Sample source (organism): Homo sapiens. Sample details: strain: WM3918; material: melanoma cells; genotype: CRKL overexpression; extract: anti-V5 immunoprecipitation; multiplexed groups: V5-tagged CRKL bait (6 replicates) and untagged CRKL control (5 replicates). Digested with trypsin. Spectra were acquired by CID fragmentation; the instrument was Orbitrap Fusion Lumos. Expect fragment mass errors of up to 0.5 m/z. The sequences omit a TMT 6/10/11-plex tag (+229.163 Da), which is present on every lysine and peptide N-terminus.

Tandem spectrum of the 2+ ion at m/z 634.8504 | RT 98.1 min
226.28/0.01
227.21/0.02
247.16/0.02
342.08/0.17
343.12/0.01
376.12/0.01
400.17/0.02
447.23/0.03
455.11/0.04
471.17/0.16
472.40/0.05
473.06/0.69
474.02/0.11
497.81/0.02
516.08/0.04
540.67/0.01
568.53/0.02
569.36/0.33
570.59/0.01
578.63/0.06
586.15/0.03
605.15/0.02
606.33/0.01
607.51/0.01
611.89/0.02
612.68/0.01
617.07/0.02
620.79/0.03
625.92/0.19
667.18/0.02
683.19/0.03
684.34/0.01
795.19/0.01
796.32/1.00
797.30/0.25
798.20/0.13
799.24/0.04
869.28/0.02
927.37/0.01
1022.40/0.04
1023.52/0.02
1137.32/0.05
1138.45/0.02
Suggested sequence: GLAPDLPEDL (0.99)
Calculated monoisotopic mass: 1267.6863 Da | Mass error: -0.0 ppm | Explained intensity: 72% | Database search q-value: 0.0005 | Cleavage: one end was not made by the enzyme | Order not fixed by the main ion series: G1-L2, P4-D5, P7-E8
Fragment annotation: b2 = 400.17, y4-H2O = 455.11, b3 = 471.17, y4 = 473.06, y4 13C = 474.02, y5 = 586.15, parent-H2O^2+ = 625.92, b6 = 796.32, b6 13C = 797.30, y7 = 798.20, y7 13C = 799.24, b8 = 1022.40, b8 13C = 1023.52, b9 = 1137.32, b9 13C = 1138.45